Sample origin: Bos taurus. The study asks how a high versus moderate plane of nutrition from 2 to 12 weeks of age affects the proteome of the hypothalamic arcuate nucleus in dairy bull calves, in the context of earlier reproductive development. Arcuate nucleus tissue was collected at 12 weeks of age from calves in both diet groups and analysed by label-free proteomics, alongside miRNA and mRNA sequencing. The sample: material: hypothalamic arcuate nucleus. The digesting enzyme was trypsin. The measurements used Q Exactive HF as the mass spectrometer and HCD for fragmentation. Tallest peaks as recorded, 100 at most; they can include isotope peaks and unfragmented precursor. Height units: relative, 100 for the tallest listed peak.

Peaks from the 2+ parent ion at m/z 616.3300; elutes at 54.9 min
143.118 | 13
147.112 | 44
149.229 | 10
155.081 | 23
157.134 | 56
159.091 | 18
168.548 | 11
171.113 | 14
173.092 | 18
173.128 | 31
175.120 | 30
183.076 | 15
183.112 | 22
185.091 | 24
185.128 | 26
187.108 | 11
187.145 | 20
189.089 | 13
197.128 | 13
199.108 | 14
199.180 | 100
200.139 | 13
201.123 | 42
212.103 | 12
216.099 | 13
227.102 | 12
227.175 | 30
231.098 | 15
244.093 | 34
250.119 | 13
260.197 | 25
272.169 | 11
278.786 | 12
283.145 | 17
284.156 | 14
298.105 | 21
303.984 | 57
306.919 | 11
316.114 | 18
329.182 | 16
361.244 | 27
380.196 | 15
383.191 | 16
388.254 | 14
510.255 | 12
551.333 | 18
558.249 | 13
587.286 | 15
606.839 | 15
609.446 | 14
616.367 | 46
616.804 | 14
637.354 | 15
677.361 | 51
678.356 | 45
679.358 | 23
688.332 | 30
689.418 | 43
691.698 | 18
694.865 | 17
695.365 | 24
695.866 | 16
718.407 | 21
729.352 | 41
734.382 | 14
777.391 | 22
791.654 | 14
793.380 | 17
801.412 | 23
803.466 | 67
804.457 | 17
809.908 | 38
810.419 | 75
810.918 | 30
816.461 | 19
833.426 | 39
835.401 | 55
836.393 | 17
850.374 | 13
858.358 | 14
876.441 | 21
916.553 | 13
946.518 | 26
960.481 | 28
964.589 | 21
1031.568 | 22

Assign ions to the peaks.
y1 (147.112), y2 (260.197), y3 (361.244), y6 (689.418), y7 (803.466), y8 (916.553), y9 (1031.568), b3 (316.114), b2-H2O (183.076), b3-H2O (298.105), a2 (173.092)

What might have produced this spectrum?
EADLNSLQTLK (confidence 99%)